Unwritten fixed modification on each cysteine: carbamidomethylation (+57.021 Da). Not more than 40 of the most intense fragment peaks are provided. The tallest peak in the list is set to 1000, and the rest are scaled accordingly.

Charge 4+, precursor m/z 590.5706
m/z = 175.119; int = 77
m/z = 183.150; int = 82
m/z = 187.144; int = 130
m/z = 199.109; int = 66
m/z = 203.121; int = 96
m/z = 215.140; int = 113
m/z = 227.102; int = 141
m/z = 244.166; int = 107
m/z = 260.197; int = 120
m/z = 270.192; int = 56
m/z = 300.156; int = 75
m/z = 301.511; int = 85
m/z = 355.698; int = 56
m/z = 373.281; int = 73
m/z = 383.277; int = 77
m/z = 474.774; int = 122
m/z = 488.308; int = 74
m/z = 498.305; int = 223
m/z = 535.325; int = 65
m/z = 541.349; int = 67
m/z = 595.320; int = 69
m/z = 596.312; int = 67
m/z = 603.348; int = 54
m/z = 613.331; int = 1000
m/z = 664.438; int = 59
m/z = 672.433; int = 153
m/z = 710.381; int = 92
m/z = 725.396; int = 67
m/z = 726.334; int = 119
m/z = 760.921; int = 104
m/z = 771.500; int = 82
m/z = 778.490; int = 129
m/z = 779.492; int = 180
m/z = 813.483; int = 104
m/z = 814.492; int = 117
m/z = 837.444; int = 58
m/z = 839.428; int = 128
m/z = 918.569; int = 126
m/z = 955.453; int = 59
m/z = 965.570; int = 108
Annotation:
260.20,y2
373.28,y3
187.14,y3++
488.31,y4
672.43,y6
771.50,y7
918.57,y8
725.40,y13++
760.92,y14++
270.19,b2
383.28,b3
498.31,b4
613.33,b5
710.38,b6
355.70,b6++
839.43,b7
595.32,b5-H2O
596.31,b5-NH3
199.11,internal-PE-CO
227.10,internal-PE
300.16,internal-ALD
Hits:
- RIIDDPEASSNDKFVALDLLK (99%)
Modified residues: none
Calculated mass: 2358.2431 Da
Mass error: +4.3 ppm
Explained intensity: 62%
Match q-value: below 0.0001
Protein: Fumarate hydratase class I (OGH68_23660, A0ABY6IAZ1)
Observed mass: 2358.253 Da
Stretches of unproven order: R1-I2, S9-K13, A16-L17, L20-K21

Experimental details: The sample analysed here came from Streptomyces peucetius subsp. caesius. Protein digestion was performed with trypsin. Recorded with HCD fragmentation (instrument: Q Exactive HF).